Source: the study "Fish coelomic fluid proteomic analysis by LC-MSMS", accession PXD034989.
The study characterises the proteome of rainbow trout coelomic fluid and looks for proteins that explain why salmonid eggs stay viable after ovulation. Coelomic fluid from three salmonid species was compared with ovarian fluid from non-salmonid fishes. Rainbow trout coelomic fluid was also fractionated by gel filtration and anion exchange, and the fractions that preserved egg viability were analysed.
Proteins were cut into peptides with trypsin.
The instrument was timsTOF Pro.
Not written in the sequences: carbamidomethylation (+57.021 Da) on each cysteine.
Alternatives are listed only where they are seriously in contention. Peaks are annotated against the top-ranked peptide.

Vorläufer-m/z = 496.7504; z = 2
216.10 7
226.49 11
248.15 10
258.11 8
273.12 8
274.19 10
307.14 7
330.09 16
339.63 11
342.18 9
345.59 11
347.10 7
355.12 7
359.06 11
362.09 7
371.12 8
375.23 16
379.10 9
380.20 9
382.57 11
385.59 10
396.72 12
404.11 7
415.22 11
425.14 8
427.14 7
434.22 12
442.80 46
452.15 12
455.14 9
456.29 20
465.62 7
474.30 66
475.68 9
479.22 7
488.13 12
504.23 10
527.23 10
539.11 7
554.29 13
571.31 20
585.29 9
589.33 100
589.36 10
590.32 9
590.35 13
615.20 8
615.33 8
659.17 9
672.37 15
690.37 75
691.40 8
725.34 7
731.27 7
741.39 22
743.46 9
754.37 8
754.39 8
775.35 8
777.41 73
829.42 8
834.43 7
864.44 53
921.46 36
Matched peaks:
589.33  y5+
690.37  y6+
777.41  y7+
474.30  y4+
864.44  y8+
921.46  y9+
571.31  y5-H2O+
456.29  y4-H2O+
375.23  y3+
672.37  y6-H2O+
415.22  internal DVTV
380.20  y7-H2O++
216.10  b3+
Proposed sequence: AGSSTDVTVR
Reliability: very high, 99%
Chemical formula: C39H69N13O17; Theoretical neutral mass: 991.4934 Da; Error: -7.2 ppm; Matched intensity: 49%; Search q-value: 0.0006; From protein: Alpha-2-macroglobulin-like (LOC109049480, A0A9Q9X528); Location: 713-722; Order not shown by the fragments: T8-R10